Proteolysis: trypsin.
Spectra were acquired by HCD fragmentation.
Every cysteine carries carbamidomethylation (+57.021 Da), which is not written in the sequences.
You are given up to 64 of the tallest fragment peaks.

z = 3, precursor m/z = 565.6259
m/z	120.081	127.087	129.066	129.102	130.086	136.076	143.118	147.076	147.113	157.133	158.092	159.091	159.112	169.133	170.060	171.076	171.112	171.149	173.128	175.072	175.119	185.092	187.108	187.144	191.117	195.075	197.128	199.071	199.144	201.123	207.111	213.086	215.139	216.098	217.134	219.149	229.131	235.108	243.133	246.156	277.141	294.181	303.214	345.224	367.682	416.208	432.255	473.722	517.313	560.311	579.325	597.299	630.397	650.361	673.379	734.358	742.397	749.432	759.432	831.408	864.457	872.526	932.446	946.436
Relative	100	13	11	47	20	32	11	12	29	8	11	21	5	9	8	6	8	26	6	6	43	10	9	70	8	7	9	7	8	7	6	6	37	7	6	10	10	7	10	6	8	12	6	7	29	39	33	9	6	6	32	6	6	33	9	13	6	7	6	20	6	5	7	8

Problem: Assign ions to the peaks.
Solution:
  120.081 F immonium
  158.092 y1-17
  175.119 y1
  185.092 a2
  195.075 b2-18
  213.086 b2
  229.131 y2-17
  246.156 y2
  345.224 y3
  416.208 b7(2+)
  432.255 y4
  473.722 b8(2+)
  579.325 y5
  650.361 y6
  749.432 y7
  831.408 b7
  864.457 y8
  946.436 b8

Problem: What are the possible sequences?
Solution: DPHRPVEDVAFSVAR
Certainty: very high
Also possible: none in contention

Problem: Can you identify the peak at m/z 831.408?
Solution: It is b7 at m/z 831.408: the first 7 residues (DPHRPVE), charge 1+.

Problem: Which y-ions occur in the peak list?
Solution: y1, y2, y3, y4, y5, y6, y7 and y8.